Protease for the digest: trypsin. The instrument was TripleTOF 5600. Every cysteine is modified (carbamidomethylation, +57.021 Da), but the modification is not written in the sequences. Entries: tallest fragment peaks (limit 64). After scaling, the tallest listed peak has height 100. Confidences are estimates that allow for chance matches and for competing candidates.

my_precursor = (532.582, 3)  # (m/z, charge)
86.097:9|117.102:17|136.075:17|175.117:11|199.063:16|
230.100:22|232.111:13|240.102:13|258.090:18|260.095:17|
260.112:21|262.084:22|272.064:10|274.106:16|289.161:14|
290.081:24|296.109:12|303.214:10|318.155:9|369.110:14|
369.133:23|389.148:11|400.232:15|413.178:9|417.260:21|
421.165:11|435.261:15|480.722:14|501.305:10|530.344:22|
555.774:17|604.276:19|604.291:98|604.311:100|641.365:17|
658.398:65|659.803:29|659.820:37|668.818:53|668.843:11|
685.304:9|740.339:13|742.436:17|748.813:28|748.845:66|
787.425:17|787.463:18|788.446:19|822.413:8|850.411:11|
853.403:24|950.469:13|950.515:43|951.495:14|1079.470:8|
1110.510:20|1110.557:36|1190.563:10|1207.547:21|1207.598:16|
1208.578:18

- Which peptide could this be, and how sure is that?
  VCEPCYEQLNRK
Confidence: high, 99%

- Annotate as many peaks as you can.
  - immonium L/I, 86.097
- immonium Y, 136.075
- a2+, 232.111
- internal PC, 258.090
- internal CE-CO, 262.084
- internal CE, 290.081
- y2+, 303.214
- b3+, 389.148
- y3-NH3+, 400.232
- y3+, 417.260
- y4+, 530.344
- y8++, 555.774
- y9++, 604.291
- y5-NH3+, 641.365
- y5+, 658.398
- y10-H2O++, 659.820
- y10++, 668.818
- y11++, 748.845
- y7+, 950.515
- y8+, 1110.557
- y9-NH3+, 1190.563
- y9+, 1207.598

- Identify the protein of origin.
  Hepatocyte growth factor-regulated tyrosine kinase substrate (HGS, O14964), residues 211 to 222.

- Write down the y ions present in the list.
  y2, y3, y4, y5, y7, y8, y9, y10 and y11.